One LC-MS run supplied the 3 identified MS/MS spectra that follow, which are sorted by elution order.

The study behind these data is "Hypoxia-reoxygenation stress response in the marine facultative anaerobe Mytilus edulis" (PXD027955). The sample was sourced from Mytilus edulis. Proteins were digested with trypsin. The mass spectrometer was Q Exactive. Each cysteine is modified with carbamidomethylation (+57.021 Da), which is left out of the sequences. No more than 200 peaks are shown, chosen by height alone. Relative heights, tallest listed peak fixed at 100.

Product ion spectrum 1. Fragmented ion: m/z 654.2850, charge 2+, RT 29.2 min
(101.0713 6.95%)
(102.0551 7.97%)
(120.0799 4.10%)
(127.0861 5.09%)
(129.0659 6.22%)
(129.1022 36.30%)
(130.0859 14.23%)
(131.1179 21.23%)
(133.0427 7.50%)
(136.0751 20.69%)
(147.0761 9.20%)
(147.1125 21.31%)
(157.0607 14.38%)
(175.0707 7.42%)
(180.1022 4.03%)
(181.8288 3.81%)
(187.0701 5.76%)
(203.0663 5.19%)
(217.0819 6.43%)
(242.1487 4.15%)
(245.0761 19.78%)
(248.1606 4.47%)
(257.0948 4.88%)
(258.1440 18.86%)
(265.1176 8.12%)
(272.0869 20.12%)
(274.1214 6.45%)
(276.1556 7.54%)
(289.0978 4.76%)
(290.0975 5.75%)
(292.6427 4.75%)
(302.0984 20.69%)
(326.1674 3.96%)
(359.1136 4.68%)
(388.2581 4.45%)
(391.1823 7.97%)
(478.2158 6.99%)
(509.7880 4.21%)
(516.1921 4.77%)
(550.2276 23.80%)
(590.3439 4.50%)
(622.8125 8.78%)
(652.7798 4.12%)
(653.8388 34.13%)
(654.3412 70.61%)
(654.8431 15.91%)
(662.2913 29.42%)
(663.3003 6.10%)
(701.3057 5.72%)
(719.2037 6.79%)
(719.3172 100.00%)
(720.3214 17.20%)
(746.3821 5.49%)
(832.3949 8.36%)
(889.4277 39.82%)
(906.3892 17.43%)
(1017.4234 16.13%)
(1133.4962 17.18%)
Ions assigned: 147.1125: y(1) +K, 276.1556: y(2) +E, 391.1823: y(3) +D, 478.2158: y(4) +S, 662.2913: y(6) +PS, 719.3172: y(7) +G, 832.3949: y(8) +L, 889.4277: y(9) +G, 1133.4962: y(11) +DE, 175.0707: b(2) +SS, 290.0975: b(3) +D, 129.1022: y(1)-H2O, 130.0859: y(1)-NH3, 258.1440: y(2)-H2O, 701.3057: y(7)-H2O, 157.0607: b(2)-H2O, 272.0869: b(3)-H2O, 147.0761: a(2), 187.0701: internal EG, 203.0663: internal SD, 217.0819: internal DE-CO, 245.0761: internal DE, 302.0984: internal DEG, 516.1921: internal PSSDE, 102.0551: imm. E, 663.3003: y(6)+i, 720.3214: y(7)+i
Matches:
* SSDEGLGPSSDEK: high, 99%
Chemical formula: C51H82N14O26
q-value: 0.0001
Protein match: SLK (MEDL_49682, A0A8S3U181)
Protein positions: 503-515
Species: Mytilus edulis

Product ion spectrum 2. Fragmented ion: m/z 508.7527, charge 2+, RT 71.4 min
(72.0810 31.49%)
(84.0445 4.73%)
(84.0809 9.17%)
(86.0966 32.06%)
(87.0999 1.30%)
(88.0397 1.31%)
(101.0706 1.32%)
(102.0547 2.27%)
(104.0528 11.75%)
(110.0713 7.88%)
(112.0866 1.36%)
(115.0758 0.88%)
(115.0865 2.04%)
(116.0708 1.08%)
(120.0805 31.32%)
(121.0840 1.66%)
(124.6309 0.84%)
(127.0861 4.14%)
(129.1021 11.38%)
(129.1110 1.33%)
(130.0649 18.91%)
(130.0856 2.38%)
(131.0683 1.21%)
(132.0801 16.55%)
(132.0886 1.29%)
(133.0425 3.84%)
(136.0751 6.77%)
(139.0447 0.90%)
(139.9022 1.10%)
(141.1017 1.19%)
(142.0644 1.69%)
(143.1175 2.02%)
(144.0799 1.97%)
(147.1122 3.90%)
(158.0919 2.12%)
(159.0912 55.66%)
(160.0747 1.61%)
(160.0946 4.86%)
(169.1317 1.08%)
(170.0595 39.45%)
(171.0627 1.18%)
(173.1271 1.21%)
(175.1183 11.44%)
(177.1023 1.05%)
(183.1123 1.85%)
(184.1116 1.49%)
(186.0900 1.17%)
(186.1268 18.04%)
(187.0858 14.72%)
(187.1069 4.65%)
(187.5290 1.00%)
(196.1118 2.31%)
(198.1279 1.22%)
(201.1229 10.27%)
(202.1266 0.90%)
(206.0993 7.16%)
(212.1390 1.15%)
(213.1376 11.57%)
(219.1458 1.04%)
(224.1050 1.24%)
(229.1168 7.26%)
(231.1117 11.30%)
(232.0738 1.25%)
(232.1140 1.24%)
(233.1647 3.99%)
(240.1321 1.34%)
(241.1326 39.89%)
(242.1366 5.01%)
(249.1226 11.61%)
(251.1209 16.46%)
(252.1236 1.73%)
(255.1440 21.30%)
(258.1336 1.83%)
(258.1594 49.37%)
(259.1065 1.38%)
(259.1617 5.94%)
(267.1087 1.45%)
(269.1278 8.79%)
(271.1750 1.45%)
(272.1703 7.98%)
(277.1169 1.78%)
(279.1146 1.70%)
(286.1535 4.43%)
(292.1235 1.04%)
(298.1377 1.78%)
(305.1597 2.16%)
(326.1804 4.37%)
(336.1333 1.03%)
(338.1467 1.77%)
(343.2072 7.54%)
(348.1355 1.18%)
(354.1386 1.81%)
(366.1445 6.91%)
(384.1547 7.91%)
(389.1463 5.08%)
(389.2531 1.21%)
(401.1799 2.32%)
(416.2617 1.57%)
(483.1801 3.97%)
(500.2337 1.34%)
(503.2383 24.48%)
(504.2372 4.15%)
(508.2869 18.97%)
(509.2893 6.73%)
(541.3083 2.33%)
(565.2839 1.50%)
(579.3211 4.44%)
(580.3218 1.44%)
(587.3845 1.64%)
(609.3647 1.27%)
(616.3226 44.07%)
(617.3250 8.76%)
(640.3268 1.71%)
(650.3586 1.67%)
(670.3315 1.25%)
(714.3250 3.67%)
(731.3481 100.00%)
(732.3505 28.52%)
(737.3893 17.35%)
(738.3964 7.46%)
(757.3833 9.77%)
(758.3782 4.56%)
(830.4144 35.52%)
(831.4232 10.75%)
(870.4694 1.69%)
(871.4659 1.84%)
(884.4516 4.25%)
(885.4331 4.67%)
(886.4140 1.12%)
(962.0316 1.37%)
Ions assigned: 175.1183: y(1) +R, 272.1703: y(2) +P, 343.2072: y(3) +A, 503.2383: y(4) +C, 616.3226: y(5) +I, 731.3481: y(6) +D, 830.4144: y(7) +V, 286.1535: b(2) +WV, 401.1799: b(3) +D, 158.0919: y(1)-NH3, 255.1440: y(2)-NH3, 326.1804: y(3)-NH3, 714.3250: y(6)-NH3, 258.1594: a(2), 500.2337: p-NH3^2, 201.1229: internal DI-CO, 229.1168: internal DI, 232.0738: internal CA, 389.1463: internal DIC, 72.0810: imm. V, 86.0966: imm. L/I, 88.0397: imm. D, 112.0866: imm. R-NH3, 133.0425: imm. C(cam), 159.0912: imm. W, 87.0999: imm. L/I+i, 160.0946: imm. W+i, 202.1266: internal DI-CO+i, 259.1617: a(2)+i, 504.2372: y(4)+i, 617.3250: y(5)+i, 732.3505: y(6)+i, 831.4232: y(7)+i
Matches:
* WVDICAPR: high, 99%
Chemical formula: C45H69N13O12S
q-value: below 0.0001

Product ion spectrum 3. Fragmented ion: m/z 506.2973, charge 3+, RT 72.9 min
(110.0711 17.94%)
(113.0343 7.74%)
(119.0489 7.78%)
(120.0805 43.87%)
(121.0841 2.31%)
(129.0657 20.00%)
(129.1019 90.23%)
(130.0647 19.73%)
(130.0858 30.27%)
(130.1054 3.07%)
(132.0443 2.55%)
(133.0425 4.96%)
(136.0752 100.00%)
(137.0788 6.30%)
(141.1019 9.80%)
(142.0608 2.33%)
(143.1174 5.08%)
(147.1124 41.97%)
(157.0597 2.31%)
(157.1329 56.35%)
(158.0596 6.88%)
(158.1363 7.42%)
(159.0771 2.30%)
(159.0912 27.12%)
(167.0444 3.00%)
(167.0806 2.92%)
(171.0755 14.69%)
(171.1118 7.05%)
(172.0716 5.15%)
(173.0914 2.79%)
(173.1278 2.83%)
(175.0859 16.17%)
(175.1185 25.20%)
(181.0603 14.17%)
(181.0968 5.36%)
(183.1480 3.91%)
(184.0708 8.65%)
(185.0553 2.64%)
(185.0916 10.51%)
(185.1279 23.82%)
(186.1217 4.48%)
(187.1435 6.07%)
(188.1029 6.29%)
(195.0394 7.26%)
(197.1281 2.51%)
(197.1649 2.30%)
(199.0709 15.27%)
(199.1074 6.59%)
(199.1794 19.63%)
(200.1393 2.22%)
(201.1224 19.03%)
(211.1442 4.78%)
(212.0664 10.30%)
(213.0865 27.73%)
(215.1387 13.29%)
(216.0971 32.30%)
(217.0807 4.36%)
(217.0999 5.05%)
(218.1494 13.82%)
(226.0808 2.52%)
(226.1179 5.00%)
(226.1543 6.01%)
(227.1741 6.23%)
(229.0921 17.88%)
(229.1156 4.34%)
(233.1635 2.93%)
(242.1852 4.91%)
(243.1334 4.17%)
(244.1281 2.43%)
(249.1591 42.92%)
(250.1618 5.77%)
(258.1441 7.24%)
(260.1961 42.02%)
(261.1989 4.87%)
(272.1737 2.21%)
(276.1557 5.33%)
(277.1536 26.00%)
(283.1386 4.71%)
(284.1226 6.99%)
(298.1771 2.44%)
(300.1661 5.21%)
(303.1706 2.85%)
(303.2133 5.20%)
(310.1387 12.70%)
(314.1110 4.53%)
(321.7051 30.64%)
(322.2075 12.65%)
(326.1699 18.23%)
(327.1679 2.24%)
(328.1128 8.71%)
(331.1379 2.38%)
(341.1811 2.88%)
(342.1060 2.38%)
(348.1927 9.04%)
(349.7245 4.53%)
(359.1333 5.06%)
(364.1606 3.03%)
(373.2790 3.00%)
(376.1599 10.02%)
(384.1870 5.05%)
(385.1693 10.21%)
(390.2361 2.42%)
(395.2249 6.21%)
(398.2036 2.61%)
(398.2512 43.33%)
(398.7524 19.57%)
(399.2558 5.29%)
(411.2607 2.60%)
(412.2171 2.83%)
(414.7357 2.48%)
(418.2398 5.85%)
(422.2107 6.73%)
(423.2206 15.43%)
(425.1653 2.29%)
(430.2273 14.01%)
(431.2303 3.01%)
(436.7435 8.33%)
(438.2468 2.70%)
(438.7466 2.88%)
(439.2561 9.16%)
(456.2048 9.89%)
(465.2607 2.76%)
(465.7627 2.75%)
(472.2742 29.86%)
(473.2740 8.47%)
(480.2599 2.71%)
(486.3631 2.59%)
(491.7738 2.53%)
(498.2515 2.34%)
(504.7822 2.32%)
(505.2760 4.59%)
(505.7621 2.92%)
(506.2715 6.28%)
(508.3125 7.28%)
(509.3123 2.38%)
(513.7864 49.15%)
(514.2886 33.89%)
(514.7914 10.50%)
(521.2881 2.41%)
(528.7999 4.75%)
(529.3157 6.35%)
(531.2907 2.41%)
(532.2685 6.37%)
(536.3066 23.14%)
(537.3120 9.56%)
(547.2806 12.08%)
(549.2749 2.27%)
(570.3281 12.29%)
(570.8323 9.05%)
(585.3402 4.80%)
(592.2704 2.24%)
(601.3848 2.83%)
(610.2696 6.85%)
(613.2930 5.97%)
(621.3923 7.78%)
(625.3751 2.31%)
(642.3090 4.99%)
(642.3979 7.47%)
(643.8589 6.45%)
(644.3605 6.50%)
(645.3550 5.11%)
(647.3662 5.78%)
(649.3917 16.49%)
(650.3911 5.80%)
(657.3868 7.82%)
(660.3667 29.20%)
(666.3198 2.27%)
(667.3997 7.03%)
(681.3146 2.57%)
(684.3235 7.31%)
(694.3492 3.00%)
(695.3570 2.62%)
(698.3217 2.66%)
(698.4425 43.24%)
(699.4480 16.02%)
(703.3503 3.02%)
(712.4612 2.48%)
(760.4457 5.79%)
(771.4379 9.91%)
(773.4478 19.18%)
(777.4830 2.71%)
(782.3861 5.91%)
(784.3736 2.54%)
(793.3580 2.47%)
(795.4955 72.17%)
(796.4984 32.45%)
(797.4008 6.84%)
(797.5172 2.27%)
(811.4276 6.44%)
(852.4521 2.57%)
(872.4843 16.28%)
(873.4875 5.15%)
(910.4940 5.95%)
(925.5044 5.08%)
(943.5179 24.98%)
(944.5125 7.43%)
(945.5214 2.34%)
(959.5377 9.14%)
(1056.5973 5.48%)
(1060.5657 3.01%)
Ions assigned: 147.1124: y(1) +K, 260.1961: y(2) +I, 472.2742: y(4) +PD, 657.3868: y(6) +GK, 771.4379: y(7) +N, 872.4843: y(8) +T, 436.7435: y(8)^2, 943.5179: y(9) +A, 1056.5973: y(10) +I, 528.7999: y(10)^2, 585.3402: y(11)^2 +L, 185.1279: b(2) +AL, 348.1927: b(3) +Y, 129.1019: y(1)-H2O, 130.0858: y(1)-NH3, 242.1852: y(2)-H2O, 925.5044: y(9)-H2O, 157.1329: a(2), 300.1661: internal NGK, 326.1699: internal PDI, 341.1811: internal KPD, 390.2361: internal LYL, 398.2036: internal GKPD, 399.2558: internal LIAT, 136.0752: imm. Y, 130.1054: y(1)-H2O+i, 137.0788: imm. Y+i, 158.1363: a(2)+i, 261.1989: y(2)+i, 473.2740: y(4)+i, 873.4875: y(8)+i
Matches:
* ALYLIATNGKPDIK: high, 99%
Chemical formula: C70H117N17O20
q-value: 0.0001
Protein match: non-specific serine/threonine protein kinase (MEDL_68198, A0A8S3VL10)
Protein positions: 522-535
Species: Mytilus edulis